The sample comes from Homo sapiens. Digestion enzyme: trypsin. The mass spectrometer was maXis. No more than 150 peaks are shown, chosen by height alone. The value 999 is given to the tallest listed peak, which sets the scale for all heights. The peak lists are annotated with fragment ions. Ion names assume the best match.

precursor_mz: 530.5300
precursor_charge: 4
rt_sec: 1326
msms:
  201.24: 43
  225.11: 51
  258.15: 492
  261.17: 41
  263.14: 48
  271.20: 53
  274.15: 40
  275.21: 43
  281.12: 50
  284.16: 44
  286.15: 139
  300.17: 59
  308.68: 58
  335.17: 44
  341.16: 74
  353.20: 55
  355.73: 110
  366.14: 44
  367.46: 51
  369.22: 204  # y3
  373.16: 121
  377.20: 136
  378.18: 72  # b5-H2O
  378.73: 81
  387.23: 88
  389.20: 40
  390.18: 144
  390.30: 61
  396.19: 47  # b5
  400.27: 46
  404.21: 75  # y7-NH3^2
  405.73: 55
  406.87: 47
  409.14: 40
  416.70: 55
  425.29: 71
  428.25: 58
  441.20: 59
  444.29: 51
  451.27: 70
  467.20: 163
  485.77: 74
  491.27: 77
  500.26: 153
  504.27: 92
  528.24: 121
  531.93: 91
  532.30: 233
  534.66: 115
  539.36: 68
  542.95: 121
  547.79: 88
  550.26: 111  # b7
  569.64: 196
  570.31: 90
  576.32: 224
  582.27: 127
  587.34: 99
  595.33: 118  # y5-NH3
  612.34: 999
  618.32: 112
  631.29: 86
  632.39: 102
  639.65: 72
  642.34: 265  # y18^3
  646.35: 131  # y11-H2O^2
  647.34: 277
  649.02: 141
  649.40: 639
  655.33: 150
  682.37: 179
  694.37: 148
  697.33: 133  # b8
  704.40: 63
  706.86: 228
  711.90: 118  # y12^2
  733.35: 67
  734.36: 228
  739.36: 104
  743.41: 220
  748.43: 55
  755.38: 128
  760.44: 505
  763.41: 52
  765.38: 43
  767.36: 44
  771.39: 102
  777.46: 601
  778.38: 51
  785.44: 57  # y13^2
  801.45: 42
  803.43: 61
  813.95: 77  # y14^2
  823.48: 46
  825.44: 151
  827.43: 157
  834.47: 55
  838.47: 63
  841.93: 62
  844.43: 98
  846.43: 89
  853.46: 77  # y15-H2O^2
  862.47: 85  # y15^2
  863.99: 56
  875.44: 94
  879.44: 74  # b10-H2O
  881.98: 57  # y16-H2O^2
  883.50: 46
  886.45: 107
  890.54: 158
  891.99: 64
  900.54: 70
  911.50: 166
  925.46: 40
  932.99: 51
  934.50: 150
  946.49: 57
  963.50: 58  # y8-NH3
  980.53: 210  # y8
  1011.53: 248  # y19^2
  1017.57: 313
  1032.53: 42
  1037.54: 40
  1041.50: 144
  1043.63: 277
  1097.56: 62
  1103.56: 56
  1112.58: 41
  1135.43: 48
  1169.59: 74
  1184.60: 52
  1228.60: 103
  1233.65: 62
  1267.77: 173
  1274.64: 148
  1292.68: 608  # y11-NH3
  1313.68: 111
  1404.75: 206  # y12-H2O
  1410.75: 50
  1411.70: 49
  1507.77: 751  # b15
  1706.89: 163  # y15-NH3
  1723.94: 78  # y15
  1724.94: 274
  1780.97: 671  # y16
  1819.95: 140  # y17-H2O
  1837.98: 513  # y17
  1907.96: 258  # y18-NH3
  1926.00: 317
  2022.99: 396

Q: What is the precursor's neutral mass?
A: The expression (m/z − 1.00728) × 4 evaluates to 2118.091 Da.

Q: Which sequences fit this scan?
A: PPSGGPGFLSIERPDSRPPR
Match confidence: 99%